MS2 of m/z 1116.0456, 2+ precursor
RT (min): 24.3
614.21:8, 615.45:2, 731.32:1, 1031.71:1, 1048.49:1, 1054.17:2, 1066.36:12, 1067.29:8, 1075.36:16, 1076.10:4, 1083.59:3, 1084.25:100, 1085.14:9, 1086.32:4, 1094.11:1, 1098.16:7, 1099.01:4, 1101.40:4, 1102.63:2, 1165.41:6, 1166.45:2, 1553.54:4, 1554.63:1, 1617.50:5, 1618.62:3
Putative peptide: LRGTADVTHDLQEM[+15.9949]KEESR - 0.60 / anything else - 0.40
Fragment annotation:
614.21 → b6+
1048.49 → b10-H2O+
1066.36 → b10+
1067.29 → b10+ 13C
1165.41 → y9+
1166.45 → y9+ 13C
1617.50 → y13+
1618.62 → y13+ 13C

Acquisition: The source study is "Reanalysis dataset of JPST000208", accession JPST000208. Sample origin: Homo sapiens. The digestion used trypsin. For these measurements the instrument was LTQ Orbitrap Velos. Low-resolution MS/MS; allow 0.5 m/z on fragment masses.